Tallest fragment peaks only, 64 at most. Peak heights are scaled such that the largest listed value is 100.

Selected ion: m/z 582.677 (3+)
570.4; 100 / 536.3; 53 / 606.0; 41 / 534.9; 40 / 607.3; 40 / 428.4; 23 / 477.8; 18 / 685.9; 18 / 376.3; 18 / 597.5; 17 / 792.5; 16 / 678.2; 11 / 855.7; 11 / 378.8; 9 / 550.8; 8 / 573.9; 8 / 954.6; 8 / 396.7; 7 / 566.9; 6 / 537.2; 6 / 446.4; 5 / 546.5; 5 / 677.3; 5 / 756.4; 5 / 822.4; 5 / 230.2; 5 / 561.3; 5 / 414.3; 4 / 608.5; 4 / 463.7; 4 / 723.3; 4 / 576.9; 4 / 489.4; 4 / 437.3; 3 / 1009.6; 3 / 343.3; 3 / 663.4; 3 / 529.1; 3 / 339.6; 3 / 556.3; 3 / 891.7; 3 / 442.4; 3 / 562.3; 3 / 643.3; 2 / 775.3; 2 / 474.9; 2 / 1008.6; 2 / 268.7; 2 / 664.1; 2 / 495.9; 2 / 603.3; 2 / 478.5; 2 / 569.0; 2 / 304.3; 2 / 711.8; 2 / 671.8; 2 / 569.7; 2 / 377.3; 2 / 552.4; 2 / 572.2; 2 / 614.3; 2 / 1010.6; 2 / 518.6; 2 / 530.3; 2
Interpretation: [TMT6plex]-HLYLVVNAAC[Carbamidomethyl]K[TMT6plex]
ID confidence: firm
PTMs: a TMT 6/10/11-plex tag on the N-terminus, carbamidomethylation on C10 and a TMT 6/10/11-plex tag on K11; Chemical formula: C74[13C]8H134N18[15N]2O19S; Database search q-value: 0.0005; Specificity: one end was not made by the enzyme; Residues the ladder does not order: H1-Y3
Peak identities: 376.3 is y1 | 536.3 is y2 | 268.7 is y2 2+ | 607.3 is y3 | 678.2 is y4 | 792.5 is y5 | 396.7 is y5 2+ | 446.4 is y6 2+ | 495.9 is y7 2+ | 643.3 is b3 | 756.4 is b4 | 378.8 is b4 2+ | 855.7 is b5 | 428.4 is b5 2+ | 954.6 is b6 | 477.8 is b6 2+ | 534.9 is b7 2+ | 570.4 is b8 2+ | 606.0 is b9 2+ | 685.9 is b10 2+ | 377.3 is y1 iso1 | 537.2 is y2 iso1 | 608.5 is y3 iso1

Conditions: The biological material was derived from Paratrimastix pyriformis. Sample details: material: cells; tmt channels: differential centrifugation subcellular fractions (LOPIT). enzyme=trypsin. Acquisition details: instrument Orbitrap Fusion, fragmentation CID. Fragment m/z values are accurate only to about 0.5.